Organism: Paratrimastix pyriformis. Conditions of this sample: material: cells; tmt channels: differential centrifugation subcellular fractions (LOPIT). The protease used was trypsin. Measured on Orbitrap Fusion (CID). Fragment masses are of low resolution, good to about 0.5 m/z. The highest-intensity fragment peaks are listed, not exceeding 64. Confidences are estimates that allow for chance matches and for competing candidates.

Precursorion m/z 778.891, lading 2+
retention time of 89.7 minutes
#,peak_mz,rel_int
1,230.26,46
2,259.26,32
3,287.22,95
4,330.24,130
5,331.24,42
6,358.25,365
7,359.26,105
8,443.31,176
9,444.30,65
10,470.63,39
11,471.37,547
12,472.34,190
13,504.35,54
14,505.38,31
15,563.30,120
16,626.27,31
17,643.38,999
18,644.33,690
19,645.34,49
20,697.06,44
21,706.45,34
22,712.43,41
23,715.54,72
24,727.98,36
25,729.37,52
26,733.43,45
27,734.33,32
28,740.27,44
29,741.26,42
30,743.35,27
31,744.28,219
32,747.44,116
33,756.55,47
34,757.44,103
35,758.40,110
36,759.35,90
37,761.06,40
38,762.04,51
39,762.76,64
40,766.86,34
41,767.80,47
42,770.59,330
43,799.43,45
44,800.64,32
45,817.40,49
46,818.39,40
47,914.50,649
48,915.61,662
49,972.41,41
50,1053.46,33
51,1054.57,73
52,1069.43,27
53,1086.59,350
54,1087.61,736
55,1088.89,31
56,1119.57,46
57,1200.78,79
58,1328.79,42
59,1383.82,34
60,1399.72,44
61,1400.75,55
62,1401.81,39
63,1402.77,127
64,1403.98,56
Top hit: (tmt)-GAIPC(cam)AN(deam)GFYTR
Match confidence: 0.99
Formula: C66[13C]4H106N17[15N]O20S; Backbone bonds with an ion: 5 of 11; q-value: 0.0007
Fragment assignments: b1 at 287.22; a2 at 330.24; b2 at 358.25; b2 iso1 at 359.26; a3 at 443.31; b3 at 471.37; b3 iso1 at 472.34; y5-NH3 at 626.27; y5 at 643.38; y6 at 758.40; b6 at 799.43; b7 at 914.50; y8-NH3 at 972.41; y9-NH3 at 1069.43; y9 at 1086.59